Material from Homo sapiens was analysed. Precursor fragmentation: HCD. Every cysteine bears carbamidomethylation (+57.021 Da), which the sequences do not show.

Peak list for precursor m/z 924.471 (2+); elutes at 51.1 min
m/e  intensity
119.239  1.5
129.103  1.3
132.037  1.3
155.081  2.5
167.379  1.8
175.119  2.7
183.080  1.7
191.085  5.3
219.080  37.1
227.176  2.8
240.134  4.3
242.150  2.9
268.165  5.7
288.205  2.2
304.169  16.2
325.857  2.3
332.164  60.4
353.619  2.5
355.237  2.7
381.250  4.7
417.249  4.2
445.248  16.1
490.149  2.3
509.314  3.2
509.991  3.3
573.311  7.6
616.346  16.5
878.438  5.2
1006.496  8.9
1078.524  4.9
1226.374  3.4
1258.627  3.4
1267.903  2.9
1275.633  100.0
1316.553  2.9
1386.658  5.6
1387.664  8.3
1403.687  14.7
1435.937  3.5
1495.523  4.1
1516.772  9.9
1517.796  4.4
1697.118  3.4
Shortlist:
  M(ox)ALLQPTAQFDAQELR (prob. 0.99)
Mods: oxidation on M1 | Elemental formula: C80H130N22O26S | Calculated monoisotopic mass: 1846.9247 Da | Intensity explained: 86% | Organism: Homo sapiens | Residues whose order the peaks leave open: M1-A2, P6-A8, F10-D11, A12-Q13
Ions assigned: 1275.63 y11, 332.16 b3, 219.08 b2, 616.35 y5, 304.17 a3, 445.25 b4, 1403.69 y12, 1516.77 y13, 1006.50 y8, 1387.66 y12-NH3 isotope, 573.31 b5, 268.17 b3-CH4SO, 1386.66 y12-NH3, 191.09 a2, 878.44 y7, 381.25 b4-CH4SO, 417.25 y3, 1258.63 y11-NH3, 242.15 internal LQ, 227.18 internal LL, 355.24 internal LLQ, 175.12 y1, 155.08 b2-CH4SO, 288.21 y2